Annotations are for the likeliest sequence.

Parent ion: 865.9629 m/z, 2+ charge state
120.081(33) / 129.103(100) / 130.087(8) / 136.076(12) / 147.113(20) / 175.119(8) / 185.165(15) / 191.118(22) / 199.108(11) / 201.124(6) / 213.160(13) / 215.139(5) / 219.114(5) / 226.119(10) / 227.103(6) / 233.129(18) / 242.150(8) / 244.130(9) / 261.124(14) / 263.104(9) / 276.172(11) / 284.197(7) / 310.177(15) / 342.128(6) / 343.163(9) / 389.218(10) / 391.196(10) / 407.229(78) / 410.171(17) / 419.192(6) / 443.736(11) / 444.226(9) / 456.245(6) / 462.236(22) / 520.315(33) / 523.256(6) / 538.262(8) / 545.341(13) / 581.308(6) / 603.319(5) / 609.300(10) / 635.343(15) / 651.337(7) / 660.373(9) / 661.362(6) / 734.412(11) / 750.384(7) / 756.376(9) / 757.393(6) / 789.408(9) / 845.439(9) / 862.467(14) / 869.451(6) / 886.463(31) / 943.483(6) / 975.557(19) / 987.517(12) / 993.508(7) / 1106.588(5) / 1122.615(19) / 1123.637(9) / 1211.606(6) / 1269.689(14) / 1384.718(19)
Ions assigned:
| m/z | ion |
|---|---|
| 120.081 | Imm-F |
| 129.103 | y1-H2O |
| 130.087 | y1-NH3 |
| 136.076 | Imm-Y |
| 147.113 | y1 |
| 215.139 | b2 |
| 310.177 | y2 |
| 343.163 | QVD internal |
| 389.218 | y3-H2O |
| 407.229 | y3 |
| 456.245 | QVDL internal |
| 520.315 | y4 |
| 635.343 | y5 |
| 734.412 | y6 |
| 750.384 | y12-NH3(2+) |
| 845.439 | y7-NH3 |
| 862.467 | y7 |
| 869.451 | b7 |
| 1211.606 | b10 |
Putative peptide: TLKELFVQVDLPYK plus a potassium ion in place of a proton (+37.956 Da), site not determined (0.90)
Protein match: Complement component C3 (DPMN_128616, A0A9D4H4B5) | Organism: Dreissena polymorpha | Neutral mass: 1729.911 Da

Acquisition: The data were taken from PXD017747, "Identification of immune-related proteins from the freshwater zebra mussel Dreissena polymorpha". Sample species: Dreissena polymorpha. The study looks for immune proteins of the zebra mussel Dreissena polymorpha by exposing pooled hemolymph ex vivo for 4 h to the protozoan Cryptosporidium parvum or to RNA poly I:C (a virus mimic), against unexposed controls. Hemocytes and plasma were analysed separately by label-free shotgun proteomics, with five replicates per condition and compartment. Digestion: trypsin. Mass spectrometer: Q Exactive HF.